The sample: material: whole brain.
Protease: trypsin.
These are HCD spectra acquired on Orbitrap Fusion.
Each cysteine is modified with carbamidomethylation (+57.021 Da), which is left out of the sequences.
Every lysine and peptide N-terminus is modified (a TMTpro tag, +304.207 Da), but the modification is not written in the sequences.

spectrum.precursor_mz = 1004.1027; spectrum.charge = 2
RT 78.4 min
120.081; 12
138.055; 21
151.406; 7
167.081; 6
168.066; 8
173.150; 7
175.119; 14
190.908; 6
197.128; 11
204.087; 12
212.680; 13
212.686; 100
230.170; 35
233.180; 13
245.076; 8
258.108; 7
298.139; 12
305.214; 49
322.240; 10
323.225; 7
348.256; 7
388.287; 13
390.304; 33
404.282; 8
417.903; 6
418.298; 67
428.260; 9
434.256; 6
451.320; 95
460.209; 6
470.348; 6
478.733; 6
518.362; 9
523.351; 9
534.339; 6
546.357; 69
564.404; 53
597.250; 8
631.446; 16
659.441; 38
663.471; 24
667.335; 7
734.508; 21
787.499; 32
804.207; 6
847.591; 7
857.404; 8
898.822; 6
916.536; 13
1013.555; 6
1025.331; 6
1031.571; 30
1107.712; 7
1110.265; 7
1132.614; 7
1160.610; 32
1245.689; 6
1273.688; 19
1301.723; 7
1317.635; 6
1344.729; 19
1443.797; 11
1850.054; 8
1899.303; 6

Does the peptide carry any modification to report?
The answer is no.

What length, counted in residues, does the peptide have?
12 residues.

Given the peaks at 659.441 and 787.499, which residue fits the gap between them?
The gap amounts to 128.058; the matching residue is glutamine (Q) at residue mass 128.059.

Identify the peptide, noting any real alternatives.
1. LQLQEDELAVLK: very high

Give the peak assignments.
ED internal at 245.076 | QE internal at 258.108 | cleaved tag at 305.214 | a1 at 390.304 | b1 at 418.298 | y1 at 451.320 | a2 at 518.362 | b2 at 546.357 | y2 at 564.404 | a3 at 631.446 | b3 at 659.441 | y3 at 663.471 | y4 at 734.508 | b4 at 787.499 | y5 at 847.591 | b5 at 916.536 | b6-H2O at 1013.555 | b6 at 1031.571 | a7 at 1132.614 | b7 at 1160.610 | b8 at 1273.688 | b9 at 1344.729 | b10 at 1443.797

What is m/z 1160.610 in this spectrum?
The peak at m/z 1160.610 comes from b7, that is, the first 7 residues (LQLQEDE), charge 1+.